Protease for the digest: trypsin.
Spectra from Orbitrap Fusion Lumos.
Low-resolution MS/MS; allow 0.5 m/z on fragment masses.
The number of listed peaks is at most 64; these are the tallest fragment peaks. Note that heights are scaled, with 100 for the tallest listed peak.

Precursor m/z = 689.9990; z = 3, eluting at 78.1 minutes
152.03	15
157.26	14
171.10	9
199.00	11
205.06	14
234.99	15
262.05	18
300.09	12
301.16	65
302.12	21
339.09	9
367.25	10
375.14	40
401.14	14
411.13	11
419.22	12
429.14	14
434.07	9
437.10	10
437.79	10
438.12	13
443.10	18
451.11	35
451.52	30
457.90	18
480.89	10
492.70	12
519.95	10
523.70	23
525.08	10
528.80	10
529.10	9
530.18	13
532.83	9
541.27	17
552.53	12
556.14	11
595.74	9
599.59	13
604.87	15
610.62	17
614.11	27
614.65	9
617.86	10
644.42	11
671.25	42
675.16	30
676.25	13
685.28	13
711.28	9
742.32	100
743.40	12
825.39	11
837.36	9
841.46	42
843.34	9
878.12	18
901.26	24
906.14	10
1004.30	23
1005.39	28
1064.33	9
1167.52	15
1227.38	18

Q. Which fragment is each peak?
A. y3 (301.16), y4 (429.14), y6 (671.25), y7 (742.32), y8 (841.46), y9 (1004.30), y10 (1167.52), b2 (205.06), b7 (675.16), b9 (901.26), b9^2 (451.11), b10 (1064.33), b10^2 (532.83), b11 (1227.38), b11^2 (614.11), y4-H2O (411.13), b10-H2O^2 (523.70), b7+i (676.25), y7+i (743.40)

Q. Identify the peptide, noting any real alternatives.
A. M(ox)GNGKGNPEYYVAEIQPGK
Chance of being right: 99%

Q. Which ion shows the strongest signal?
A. The m/z 742.32 peak is y7, meaning the last 7 residues (AEIQPGK), charge 1+.

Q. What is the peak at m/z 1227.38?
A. m/z 1227.38 represents b11, namely the first 11 residues (MGNGKGNPEYY), charge 1+.

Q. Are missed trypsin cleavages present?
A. After K5; 1 in total.

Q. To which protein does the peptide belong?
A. Large ribosomal subunit protein uL16 (rplP, Q0K626), residues 83 to 101.